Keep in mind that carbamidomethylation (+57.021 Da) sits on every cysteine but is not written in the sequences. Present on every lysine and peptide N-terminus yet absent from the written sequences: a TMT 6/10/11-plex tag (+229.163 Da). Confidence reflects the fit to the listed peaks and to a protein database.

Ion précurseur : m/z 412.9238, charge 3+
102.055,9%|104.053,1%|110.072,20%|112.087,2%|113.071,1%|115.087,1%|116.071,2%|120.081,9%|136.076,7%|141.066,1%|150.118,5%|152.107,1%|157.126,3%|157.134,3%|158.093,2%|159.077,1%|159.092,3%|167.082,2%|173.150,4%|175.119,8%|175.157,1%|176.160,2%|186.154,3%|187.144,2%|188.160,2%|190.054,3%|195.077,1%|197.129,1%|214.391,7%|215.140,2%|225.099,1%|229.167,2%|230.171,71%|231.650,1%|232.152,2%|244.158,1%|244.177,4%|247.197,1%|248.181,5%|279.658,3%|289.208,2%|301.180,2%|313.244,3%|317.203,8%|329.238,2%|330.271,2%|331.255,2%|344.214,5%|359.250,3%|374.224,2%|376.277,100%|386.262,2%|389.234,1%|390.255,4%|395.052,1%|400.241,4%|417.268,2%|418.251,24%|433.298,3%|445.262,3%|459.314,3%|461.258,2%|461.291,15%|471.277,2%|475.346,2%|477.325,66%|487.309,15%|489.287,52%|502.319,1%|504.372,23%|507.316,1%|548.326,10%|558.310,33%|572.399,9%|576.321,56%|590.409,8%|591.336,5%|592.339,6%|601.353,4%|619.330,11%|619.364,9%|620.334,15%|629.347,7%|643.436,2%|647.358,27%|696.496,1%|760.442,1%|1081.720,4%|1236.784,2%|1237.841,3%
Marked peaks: 376.277 y1 +K, 477.325 y2 +T, 590.409 y3 +L, 317.203 b1 +S, 418.251 b2 +T, 489.287 b3 +A, 576.321 b4 +S, 647.358 b5 +A, 760.442 b6 +L, 359.250 y1-NH3, 459.314 y2-H2O, 572.399 y3-H2O, 643.436 y4-H2O, 400.241 b2-H2O, 471.277 b3-H2O, 558.310 b4-H2O, 629.347 b5-H2O, 289.208 a1, 390.255 a2, 461.291 a3, 548.326 a4, 619.364 a5, 141.066 int. AS-H2O, 159.077 int. AS, 187.144 int. LT-CO, 197.129 int. LT-H2O, 215.140 int. LT, 230.171 intact tag
Peptide: STASALTK - very strong
Formula: C48[13C]8H99N11[15N]2O17
Bonds covered: 7 of 7
Protein match: E3 ubiquitin-protein ligase HUWE1 (HUWE1, Q7Z6Z7)
Position in protein: 1100-1107
Species: Homo sapiens
Stretches of unproven order: none

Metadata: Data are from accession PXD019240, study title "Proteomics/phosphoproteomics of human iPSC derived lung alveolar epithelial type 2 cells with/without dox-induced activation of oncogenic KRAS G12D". The sample comes from Homo sapiens. Experimental condition: strain: iPSC line with NKX2-1 GFP and SFTPC tdTomato reporters; material: iPSC-derived alveolar epithelial type 2 cells; genotype: doxycycline-inducible KRAS G12D in AAVS1; extract: whole proteome; tmt mix: doxycycline vs vehicle. The peptides result from digestion with trypsin. Run on Q Exactive HF-X. Fragment peaks have been charge-reduced to 1+ wherever their charge could be determined.